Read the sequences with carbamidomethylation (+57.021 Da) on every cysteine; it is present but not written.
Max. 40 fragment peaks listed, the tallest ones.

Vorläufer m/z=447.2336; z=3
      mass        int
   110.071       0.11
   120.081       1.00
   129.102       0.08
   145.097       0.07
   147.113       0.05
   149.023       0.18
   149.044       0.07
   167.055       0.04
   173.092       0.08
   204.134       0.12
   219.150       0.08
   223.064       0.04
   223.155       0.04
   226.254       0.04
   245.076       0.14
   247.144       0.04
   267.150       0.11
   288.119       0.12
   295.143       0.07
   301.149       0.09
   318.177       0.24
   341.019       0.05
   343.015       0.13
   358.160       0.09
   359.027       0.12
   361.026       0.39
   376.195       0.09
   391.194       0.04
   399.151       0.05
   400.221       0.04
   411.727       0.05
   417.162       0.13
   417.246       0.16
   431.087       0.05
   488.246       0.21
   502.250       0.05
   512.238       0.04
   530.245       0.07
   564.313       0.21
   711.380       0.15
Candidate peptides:
1) TADELVFFVNGK [almost certain, 99%]
PTMs: none; Monoisotopic mass: 1338.6820 Da; Error: -2.2 ppm; Intensity explained: 67%; Observed mass: 1338.679 Da; Residues the ladder does not order: T1-A2
Peak assignments: 120.081 imm(F), 129.102 y1-H2O, 145.097 a2, 147.113 y1, 173.092 b2, 204.134 y2, 219.150 internal VF-CO, 245.076 internal DE, 247.144 internal VF, 267.150 internal FF-CO, 288.119 b3, 295.143 internal FF, 301.149 y3-NH3, 318.177 y3, 358.160 internal DEL, 399.151 b4-H2O, 400.221 y4-NH3, 417.162 b4, 417.246 y4, 502.250 a5, 512.238 b5-H2O, 530.245 b5, 564.313 y5, 711.380 y6

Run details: Proteolysis: trypsin. The instrument used was Orbitrap Exploris 480.